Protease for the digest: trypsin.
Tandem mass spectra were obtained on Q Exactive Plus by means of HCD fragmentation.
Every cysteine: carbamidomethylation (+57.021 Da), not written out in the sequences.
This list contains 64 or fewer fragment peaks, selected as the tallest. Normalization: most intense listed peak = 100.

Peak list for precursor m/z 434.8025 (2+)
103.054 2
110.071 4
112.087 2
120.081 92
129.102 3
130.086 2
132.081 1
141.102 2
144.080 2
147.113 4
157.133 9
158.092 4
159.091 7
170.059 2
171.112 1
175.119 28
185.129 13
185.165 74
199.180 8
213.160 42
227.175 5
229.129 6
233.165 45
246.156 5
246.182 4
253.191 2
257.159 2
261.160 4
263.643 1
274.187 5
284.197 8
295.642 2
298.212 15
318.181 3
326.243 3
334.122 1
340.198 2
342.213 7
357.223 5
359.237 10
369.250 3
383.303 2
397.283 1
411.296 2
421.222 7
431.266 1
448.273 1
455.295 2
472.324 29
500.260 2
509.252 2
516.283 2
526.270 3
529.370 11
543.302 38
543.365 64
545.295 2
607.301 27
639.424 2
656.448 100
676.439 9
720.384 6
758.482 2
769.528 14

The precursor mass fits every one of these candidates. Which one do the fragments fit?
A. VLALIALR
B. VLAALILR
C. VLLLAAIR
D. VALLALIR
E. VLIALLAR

E: VLIALLAR. The number of matched b and y ions is 8 for A, 5 for B, 7 for C, 6 for D and 10 for E.

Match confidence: confident, 99%
Peak assignments: 656.448 y6; 185.165 a2; 543.365 y5; 213.160 b2; 472.324 y4; 175.119 y1; 298.212 internal LIA; 769.528 y7; 185.129 internal IA; 359.237 y3; 157.133 internal IA-CO; 199.180 internal LI-CO; 342.213 y3-NH3; 229.129 y2-NH3; 246.156 y2; 227.175 internal LI; 158.092 y1-NH3; 326.243 b3; 369.250 internal ALLA; 411.296 internal LIAL; 639.424 y6-NH3; 455.295 y4-NH3; 112.087 imm. R-NH3; 397.283 b4